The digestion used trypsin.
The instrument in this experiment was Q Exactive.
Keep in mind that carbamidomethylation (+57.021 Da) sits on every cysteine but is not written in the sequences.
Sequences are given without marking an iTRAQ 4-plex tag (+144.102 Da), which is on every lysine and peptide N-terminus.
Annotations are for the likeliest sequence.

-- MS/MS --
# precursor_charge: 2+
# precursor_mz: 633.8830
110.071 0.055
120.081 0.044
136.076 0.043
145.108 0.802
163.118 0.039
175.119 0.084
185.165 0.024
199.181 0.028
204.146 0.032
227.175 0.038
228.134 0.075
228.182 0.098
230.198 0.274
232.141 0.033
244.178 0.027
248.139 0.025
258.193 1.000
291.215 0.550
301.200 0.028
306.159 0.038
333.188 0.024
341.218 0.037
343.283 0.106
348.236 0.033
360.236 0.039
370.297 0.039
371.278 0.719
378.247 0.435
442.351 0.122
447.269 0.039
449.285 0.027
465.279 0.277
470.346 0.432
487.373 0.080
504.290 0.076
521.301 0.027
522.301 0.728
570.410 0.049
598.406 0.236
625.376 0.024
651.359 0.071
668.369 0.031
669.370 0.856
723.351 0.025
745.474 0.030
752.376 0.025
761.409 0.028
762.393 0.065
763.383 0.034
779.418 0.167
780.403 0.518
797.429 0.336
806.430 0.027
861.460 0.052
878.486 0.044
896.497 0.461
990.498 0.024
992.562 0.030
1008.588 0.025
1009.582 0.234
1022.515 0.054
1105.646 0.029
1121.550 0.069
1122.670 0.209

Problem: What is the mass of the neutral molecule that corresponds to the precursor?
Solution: Applying (m/z − 1.00728) × 2 yields 1265.751 Da.

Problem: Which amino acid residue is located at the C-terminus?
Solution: Lysine (K)

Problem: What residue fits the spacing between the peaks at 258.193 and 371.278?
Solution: Here the gap is 113.085, a match for leucine or isoleucine (L/I) with its residue mass of 113.084.

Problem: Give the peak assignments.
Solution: 291.215 [y1 +K]; 378.247 [y2 +S]; 465.279 [y3 +S]; 522.301 [y4 +G]; 669.370 [y5 +F]; 797.429 [y6 +Q]; 896.497 [y7 +V]; 1009.582 [y8 +I]; 258.193 [b1 +L]; 371.278 [b2 +I]; 470.346 [b3 +V]; 598.406 [b4 +Q]; 745.474 [b5 +F]; 360.236 [y2-H2O]; 447.269 [y3-H2O]; 504.290 [y4-H2O]; 651.359 [y5-H2O]; 779.418 [y6-H2O]; 780.403 [y6-NH3]; 878.486 [y7-H2O]; 992.562 [y8-NH3]; 230.198 [a1]; 343.283 [a2]; 442.351 [a3]; 570.410 [a4]; 625.376 [precursor-NH3^2+]; 228.134 [internal-VQ]; 341.218 [internal-IVQ]; 120.081 [F immonium]; 145.108 [intact tag]

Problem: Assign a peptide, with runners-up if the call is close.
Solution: LIVQFGSSK (99%)